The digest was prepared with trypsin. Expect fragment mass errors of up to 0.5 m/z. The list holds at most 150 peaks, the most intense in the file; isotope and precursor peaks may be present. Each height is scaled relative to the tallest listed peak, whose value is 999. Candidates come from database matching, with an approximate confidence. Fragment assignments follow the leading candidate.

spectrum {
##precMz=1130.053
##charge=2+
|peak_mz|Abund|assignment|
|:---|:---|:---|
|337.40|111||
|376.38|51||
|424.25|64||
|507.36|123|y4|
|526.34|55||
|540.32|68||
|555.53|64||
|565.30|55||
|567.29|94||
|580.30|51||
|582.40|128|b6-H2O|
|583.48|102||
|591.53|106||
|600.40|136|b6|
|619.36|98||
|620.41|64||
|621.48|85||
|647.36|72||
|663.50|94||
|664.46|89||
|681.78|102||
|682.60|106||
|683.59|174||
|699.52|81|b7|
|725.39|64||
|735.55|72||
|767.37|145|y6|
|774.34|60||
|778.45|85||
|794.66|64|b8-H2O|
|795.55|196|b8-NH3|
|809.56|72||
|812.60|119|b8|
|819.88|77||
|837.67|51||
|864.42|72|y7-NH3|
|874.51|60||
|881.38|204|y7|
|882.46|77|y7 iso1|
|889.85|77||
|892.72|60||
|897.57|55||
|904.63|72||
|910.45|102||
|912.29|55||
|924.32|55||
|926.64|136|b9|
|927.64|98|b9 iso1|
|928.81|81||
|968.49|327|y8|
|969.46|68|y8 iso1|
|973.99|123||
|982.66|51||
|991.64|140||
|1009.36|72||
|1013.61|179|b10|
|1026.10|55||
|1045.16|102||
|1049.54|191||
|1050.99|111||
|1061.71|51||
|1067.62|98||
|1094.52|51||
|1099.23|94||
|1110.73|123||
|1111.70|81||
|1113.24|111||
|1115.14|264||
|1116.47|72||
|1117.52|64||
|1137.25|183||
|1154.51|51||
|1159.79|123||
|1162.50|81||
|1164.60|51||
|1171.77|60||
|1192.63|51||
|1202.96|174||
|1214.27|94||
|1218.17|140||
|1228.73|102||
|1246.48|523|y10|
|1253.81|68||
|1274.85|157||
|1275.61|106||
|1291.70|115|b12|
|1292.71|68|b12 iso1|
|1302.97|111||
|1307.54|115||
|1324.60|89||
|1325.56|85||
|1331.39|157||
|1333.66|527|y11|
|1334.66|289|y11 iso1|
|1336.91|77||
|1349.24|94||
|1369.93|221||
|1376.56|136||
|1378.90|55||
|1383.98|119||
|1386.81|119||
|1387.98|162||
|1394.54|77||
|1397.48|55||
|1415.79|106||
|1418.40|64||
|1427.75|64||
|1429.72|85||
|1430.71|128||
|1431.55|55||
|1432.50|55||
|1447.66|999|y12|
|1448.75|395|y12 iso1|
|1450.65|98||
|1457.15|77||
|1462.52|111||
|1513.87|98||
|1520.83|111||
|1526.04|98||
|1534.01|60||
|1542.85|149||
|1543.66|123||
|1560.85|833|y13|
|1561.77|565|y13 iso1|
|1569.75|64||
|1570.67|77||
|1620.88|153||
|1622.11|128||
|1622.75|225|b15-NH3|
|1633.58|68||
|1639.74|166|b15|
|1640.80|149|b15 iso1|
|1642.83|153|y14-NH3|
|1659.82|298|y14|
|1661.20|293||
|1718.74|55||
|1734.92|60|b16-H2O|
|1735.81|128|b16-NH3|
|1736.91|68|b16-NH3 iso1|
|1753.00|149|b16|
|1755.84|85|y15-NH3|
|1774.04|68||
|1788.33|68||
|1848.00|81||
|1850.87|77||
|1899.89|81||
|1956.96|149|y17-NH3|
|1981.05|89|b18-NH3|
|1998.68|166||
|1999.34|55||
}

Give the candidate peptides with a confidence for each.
{"ALTSNIVLNSDYSNFLMNDK": 0.99}

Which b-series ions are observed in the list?
b6, b7, b8, b9, b10, b12, b15 and b16.

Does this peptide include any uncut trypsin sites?
Count: 0.

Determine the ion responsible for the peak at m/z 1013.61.
What appears at m/z 1013.61 is b10, namely the first 10 residues (ALTSNIVLNS), charge 1+.

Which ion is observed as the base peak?
What appears at m/z 1447.66 is y12, namely the last 12 residues (NSDYSNFLMNDK), charge 1+.